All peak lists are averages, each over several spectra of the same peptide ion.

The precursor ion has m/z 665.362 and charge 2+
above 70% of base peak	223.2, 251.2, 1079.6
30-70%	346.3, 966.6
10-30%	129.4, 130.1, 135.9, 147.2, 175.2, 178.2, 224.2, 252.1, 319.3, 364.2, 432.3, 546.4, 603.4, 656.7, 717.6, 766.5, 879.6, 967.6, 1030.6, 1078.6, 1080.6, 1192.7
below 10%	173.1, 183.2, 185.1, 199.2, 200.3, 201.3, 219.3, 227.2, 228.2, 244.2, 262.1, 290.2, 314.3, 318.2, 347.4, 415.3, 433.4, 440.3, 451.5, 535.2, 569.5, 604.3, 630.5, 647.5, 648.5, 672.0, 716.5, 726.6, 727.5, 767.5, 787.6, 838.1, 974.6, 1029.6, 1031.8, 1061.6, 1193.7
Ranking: {"HLISLYGNLGDK": "confident"}
Formula: C60H96N16O18
Monoisotopic mass: 1328.7089 Da
Intensity explained: 63%
Bonds covered: 10 of 11
Labelled peaks: 147.2 y(1), 262.1 y(2), 319.3 y(3), 432.3 y(4), 546.4 y(5), 603.4 y(6), 879.6 y(8), 440.3 y(8)(2+), 966.6 y(9), 1079.6 y(10), 1192.7 y(11), 251.2 b(2), 364.2 b(3), 451.5 b(4), 727.5 b(6), 244.2 y(2)-18, 415.3 y(4)-17, 1061.6 y(10)-18, 346.3 b(3)-18, 223.2 a(2), 766.5 y(7) or b(7)-18, 656.7 prec-18(2+), 604.3 y(6) M+1, 967.6 y(9) M+1, 1080.6 y(10) M+1, 1193.7 y(11) M+1

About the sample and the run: The sample was sourced from Zea mays. Fragmentation type: HCD. The fragment scans are low resolution (about ±0.5 m/z).